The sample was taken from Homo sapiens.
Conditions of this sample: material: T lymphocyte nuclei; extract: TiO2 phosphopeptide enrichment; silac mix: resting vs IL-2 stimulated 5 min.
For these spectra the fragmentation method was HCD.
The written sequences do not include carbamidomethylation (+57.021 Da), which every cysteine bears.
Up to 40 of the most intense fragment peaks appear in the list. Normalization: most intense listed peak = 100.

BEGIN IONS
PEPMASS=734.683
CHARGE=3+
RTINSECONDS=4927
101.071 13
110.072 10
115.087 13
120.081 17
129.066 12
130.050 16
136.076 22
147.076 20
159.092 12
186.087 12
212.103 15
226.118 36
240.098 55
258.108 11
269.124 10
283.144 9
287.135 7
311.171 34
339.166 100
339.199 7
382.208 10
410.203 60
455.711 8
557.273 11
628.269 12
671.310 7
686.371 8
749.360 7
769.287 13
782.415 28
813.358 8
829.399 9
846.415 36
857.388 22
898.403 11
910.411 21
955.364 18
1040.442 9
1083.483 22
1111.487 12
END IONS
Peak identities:
ion	m/z
y1 +Q	147.076
y5	628.269
y8 +AQA	898.403
y10 +GQ	1083.483
b2 +(pyro)-QQ	240.098
b3 +V	339.166
b4 +A	410.203
b5 +F	557.273
y1-H2O	129.066
y1-NH3	130.050
y2-H2O	258.108
a2	212.103
a3	311.171
a4	382.208
internal GQ	186.087
internal GQT-H2O	269.124
internal GQT	287.135
immonium Q	101.071
immonium H	110.072
immonium F	120.081
immonium Y	136.076
Best match: (pyro)-QQVAFYGQTLGQAQAHSQEQ (0.90)
Modified residues: cyclisation to pyroglutamate on the N-terminus; Molecular formula: C95H140N28O33; Monoisotopic mass: 2201.0138 Da; Explained intensity: 63%; Cleavages seen: 8 of 19; Neutral mass: 2201.027 Da; Order not fixed by the main ion series: Q1-Q2, Y6-L10, G11-Q12, A13-A15, H16-E19